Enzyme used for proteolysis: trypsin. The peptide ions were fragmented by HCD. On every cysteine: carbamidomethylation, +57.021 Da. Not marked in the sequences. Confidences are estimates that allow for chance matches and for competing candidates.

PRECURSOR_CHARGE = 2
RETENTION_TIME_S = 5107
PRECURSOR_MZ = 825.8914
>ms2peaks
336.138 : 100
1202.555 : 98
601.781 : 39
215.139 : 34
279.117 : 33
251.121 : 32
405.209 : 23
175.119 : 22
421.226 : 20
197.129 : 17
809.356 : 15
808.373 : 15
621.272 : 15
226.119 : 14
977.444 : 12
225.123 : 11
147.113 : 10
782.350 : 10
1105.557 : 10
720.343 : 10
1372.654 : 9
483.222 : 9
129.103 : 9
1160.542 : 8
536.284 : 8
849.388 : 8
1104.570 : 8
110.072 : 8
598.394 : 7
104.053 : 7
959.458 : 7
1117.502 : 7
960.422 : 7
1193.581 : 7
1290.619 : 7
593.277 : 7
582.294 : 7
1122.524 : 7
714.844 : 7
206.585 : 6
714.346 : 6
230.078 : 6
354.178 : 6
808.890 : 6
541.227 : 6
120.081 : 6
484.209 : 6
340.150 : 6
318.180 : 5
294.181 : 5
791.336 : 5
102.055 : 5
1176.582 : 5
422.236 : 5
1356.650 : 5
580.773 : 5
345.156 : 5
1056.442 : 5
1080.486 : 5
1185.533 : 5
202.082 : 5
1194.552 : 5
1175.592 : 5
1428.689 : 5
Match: MFGLPQQEVSEEEK
Confidence in the match: 99%
Lower-ranked matches: n/a
Modifications: none | Calculated monoisotopic mass: 1649.7607 Da | Error: +4.6 ppm | Explained intensity: 54% | Bond coverage: 8 of 13 | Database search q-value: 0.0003 | Precursor neutral mass: 1649.768 Da | Residues whose order the peaks leave open: M1-F2, P5-Q6, S10-E13
Matched peaks:
m/z 147.113: y1
m/z 621.272: y5
m/z 720.343: y6
m/z 849.388: y7
m/z 977.444: y8
m/z 1202.555: y10
m/z 601.781: y10++
m/z 1372.654: y12
m/z 279.117: b2
m/z 336.138: b3
m/z 129.103: y1-H2O
m/z 960.422: y8-NH3
m/z 1185.533: y10-NH3
m/z 251.121: a2
m/z 226.119: int. PQ
m/z 318.180: int. FGL
m/z 354.178: int. PQQ
m/z 483.222: int. PQQE
m/z 102.055: Imm-E
m/z 104.053: Imm-M
m/z 120.081: Imm-F